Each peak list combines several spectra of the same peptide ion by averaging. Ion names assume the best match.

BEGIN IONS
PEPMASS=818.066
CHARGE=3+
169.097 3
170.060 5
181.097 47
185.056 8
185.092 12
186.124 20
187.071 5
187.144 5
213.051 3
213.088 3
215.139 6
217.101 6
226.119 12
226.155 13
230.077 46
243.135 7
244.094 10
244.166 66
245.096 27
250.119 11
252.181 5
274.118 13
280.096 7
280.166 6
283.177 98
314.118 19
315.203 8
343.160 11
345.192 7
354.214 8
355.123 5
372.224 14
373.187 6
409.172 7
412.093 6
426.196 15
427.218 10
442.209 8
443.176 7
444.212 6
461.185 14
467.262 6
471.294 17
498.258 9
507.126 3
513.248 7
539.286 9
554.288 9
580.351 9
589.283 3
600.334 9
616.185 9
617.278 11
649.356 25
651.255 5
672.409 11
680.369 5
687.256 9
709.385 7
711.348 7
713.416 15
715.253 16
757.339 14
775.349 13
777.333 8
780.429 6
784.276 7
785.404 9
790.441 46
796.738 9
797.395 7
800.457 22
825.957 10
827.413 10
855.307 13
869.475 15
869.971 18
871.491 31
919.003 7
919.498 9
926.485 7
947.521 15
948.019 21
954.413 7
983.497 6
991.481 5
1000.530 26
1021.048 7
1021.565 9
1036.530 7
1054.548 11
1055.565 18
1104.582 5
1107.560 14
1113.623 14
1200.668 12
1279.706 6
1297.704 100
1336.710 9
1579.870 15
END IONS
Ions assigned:
* 244.166 = y2 +PK
* 315.203 = y3 +A
* 372.224 = y4 +G
* 471.294 = y5 +V
* 600.334 = y6 +E
* 713.416 = y7 +L
* 800.457 = y8 +S
* 871.491 = y9 +A
* 1000.530 = y10 +E
* 1113.623 = y11 +L
* 1297.704 = y13 +PS
* 649.356 = y13^2+
* 1579.870 = y16 +PGK
* 790.441 = y16^2+
* 825.957 = y17^2+ +A
* 869.475 = y18^2+ +S
* 919.003 = y19^2+ +V
* 947.521 = y20^2+ +G
* 1021.048 = y21^2+ +F
* 245.096 = b2 +M(+15.99)P
* 412.093 = b3 +S(+79.97)
* 616.185 = b5 +FG
* 715.253 = b6 +V
* 226.155 = y2-H2O
* 354.214 = y4-H2O
* 983.497 = y10-NH3
* 1279.706 = y13-H2O
* 1055.565 = y22-H3PO4^2+
* 181.097 = b2-CH4SO
* 314.118 = b3-H3PO4
* 461.185 = b4-H3PO4
* 617.278 = b6-H3PO4
* 651.255 = b6-CH4SO
* 784.276 = b7-H2O
* 775.349 = b8-H3PO4
* 855.307 = b8-H2O
* 217.101 = a2
* 687.256 = a6
* 785.404 = parent-H3PO4^3+
* 796.738 = parent-CH4SO^3+
* 169.097 = AP internal
* 185.092 = PS internal
* 186.124 = GK internal
* 215.139 = LE-CO internal
* 226.119 = APG internal
* 243.135 = LE internal
* 283.177 = PGK internal
* 427.218 = PSLE internal
* 467.262 = PGKPS internal
* 498.258 = PSLEA internal
* 580.351 = PGKPSL internal
* 869.971 = y18^2+ 13C
* 919.498 = y19^2+ 13C
* 948.019 = y20^2+ 13C
* 1021.565 = y21^2+ 13C
Plausible peptides:
  M(+15.99)PS(+79.97)FGVSAPGKPSLEASLEVGAPK 99%
Modifications: oxidation on M1 and phosphorylation on S3
Bond coverage: 18 of 23
Residues whose order the peaks leave open: M1-P2, P9-K11, P12-S13, P23-K24

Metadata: The analysed material came from Mus musculus. MS/MS fragmentation: HCD.